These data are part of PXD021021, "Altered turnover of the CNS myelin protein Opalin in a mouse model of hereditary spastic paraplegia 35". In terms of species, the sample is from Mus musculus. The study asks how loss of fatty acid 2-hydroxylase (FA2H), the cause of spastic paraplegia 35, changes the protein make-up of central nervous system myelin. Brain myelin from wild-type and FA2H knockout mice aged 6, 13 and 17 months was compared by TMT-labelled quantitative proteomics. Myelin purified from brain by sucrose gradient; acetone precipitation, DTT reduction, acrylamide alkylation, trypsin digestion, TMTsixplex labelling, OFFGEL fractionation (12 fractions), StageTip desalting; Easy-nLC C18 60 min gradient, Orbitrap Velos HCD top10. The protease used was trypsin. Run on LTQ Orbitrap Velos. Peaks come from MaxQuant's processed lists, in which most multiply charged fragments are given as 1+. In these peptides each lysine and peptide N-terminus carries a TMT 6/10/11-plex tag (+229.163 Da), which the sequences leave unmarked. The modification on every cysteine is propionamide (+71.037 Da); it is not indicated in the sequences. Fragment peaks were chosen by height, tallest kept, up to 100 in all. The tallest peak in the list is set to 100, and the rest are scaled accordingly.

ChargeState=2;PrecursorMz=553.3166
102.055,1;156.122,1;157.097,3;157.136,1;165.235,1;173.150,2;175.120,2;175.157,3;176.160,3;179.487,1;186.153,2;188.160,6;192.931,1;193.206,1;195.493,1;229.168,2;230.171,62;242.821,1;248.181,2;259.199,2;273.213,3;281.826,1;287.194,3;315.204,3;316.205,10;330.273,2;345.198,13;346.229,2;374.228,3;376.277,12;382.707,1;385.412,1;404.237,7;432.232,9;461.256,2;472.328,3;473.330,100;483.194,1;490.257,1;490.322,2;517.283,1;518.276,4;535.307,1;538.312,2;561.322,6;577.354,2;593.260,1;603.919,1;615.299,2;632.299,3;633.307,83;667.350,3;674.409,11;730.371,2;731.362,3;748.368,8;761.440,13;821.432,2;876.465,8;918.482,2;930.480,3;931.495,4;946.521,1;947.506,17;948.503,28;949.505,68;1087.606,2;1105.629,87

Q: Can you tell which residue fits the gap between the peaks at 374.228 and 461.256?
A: Observed difference: 87.028. Matching residue: serine (S). Residue mass: 87.032.

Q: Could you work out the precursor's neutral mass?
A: 1104.619 Da, obtained as 2 × (m/z − 1.00728).

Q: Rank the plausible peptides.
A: GSSGDPK
Estimated confidence: 95%
Next best: none in contention

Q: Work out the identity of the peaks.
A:
- intact tag, 230.171
- a1, 259.199
- b1, 287.194
- a2, 346.229
- b2, 374.228
- y1, 376.277
- b3, 461.256
- y2, 473.330
- b4, 518.276
- b5-H2O, 615.299
- b5, 633.307
- b6, 730.371
- parent, 1105.629

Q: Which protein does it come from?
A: Serine/threonine-protein kinase MARK1 (Mark1, Q8VHJ5), residues 679 to 685.

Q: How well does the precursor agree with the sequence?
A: Referenced to the computed m/z of 553.3163, the error is +0.5 ppm.

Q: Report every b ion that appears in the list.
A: b1, b2, b3, b4, b5 and b6.

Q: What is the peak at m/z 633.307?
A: The ion at m/z 633.307 is b5, corresponding to the first 5 residues (GSSGD), charge 1+.